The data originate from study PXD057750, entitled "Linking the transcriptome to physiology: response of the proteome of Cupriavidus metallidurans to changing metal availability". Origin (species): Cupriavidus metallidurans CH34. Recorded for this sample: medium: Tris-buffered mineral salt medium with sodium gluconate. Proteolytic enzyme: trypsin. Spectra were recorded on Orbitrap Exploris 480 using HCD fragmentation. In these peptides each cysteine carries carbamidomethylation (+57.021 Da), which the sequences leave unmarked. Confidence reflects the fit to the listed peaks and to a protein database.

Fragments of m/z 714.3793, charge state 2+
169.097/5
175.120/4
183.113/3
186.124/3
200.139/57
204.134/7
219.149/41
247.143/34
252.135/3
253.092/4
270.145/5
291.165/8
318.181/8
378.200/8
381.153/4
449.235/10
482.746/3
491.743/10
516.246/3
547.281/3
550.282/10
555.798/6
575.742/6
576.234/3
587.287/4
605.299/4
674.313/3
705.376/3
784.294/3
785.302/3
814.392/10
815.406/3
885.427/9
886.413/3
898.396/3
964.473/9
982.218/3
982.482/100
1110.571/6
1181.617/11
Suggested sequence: FVAKPATYTASSGK (confidence 0.99)
Mods: none
Calculated mass: 1426.7456 Da
Mass error: -1.1 ppm
Matched intensity: 87%
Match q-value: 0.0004
Cleavage: one end was not made by the enzyme
Peaks accounted for: 982.482 [y10], 200.139 [internal AK], 219.149 [a2], 247.143 [b2], 1181.617 [y12], 491.743 [y10²⁺], 550.282 [y6], 449.235 [y5], 814.392 [y8], 885.427 [y9], 964.473 [y10-H2O], 378.200 [y4], 318.181 [b3], 291.165 [y3], 204.134 [y2], 1110.571 [y11], 555.798 [y11²⁺], 270.145 [internal PAT], 169.097 [internal PA], 705.376 [parent-H2O²⁺], 482.746 [y10-H2O²⁺], 547.281 [y11-NH3²⁺], 252.135 [internal PAT-H2O], 186.124 [y2-H2O]